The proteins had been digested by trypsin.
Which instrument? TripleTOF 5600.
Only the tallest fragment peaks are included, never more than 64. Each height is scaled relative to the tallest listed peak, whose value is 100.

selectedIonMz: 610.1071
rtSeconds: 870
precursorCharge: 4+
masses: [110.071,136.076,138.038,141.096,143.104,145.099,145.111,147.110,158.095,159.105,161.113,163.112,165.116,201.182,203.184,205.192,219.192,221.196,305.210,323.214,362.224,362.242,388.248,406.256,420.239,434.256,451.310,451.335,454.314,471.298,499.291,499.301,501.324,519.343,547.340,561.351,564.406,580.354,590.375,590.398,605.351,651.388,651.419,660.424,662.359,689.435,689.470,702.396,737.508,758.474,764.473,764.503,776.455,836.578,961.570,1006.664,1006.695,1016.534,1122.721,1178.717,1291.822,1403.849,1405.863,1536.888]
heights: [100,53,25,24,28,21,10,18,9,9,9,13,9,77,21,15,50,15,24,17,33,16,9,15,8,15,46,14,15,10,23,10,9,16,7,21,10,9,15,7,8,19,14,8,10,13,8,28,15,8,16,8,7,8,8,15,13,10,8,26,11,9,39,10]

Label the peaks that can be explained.
y1+ +K[iTRAQ8plex] at 451.310 | y2+ +E at 580.354 | y3+ +A at 651.388 | y4+ +I at 764.473 | b1+ +[iTRAQ8plex]-K[iTRAQ8plex] at 737.508 | b2+ +V at 836.578 | b3++ +A at 454.314 | b4+ +V at 1006.695 | b5++ +N[Deamidated] at 561.351 | b6+ +G at 1178.717 | b7+ +I at 1291.822 | b8+ +N at 1405.863 | b9+ +M at 1536.888 | immonium H at 110.071 | cleaved tag at 305.210

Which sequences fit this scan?
[iTRAQ8plex]-K[iTRAQ8plex]VAVN[Deamidated]GINMHIAEK[iTRAQ8plex] (confident)

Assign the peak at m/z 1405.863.
For m/z 1405.863, the assignment is b8+: the first 8 residues (KVAVNGIN), charge 1+.